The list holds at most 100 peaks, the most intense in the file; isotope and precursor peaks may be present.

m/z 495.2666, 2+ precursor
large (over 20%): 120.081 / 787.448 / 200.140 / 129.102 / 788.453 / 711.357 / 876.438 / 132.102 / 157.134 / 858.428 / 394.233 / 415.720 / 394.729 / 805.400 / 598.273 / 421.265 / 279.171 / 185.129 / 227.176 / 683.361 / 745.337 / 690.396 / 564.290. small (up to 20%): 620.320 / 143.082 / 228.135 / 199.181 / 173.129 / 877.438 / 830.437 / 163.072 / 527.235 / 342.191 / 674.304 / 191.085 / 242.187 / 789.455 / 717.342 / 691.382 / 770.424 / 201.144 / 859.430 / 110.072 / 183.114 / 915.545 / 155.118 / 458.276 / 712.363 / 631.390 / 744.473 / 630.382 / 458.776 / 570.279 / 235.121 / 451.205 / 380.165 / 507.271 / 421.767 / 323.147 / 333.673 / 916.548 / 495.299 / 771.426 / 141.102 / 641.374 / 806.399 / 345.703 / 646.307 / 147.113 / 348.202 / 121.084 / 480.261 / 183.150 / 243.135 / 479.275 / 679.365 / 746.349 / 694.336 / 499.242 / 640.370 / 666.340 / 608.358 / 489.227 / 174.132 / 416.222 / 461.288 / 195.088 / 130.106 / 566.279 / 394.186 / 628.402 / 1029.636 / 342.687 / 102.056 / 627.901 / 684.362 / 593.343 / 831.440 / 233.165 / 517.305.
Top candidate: IANAHGFFI
How sure: 99%
Close rivals: none found
Mods: none
Chemical formula: C48H68N12O11
Calculated monoisotopic mass: 988.5131 Da
Mass error: +5.6 ppm
Intensity explained: 36%
Bonds covered: 7 of 8
Protein's organism: Methanococcus maripaludis
Explained peaks:
* 110.072 = imm. H
* 120.081 = imm. F
* 121.084 = imm. F iso1
* 132.102 = y1+
* 157.134 = a2+
* 185.129 = b2+
* 279.171 = y2+
* 323.147 = internal-NAH
* 380.165 = internal-NAHG
* 394.186 = internal-ANAH
* 479.275 = a5+
* 489.227 = internal-HGFF
* 507.271 = b5+
* 564.290 = b6+
* 620.320 = y5+
* 683.361 = a7+
* 684.362 = a7+ iso1
* 694.336 = b7-NH3+
* 711.357 = b7+
* 712.363 = b7+ iso1
* 805.400 = y7+
* 806.399 = y7+ iso1
* 830.437 = a8+
* 831.440 = a8+ iso1
* 858.428 = b8+
* 859.430 = b8+ iso1
* 876.438 = y8+
* 877.438 = y8+ iso1

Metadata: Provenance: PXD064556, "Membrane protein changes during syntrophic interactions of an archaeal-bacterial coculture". Organisms in this study: Nitratidesulfovibrio vulgaris str. Hildenborough and Methanococcus maripaludis S2. Recorded for this sample: treatment: monoculture; material: whole cells; medium: CCMA medium, anaerobic, 37 °C; time: stationary phase. Proteolysis was carried out with trypsin. Peptides were fragmented with HCD and the spectra were recorded on Orbitrap Exploris 480.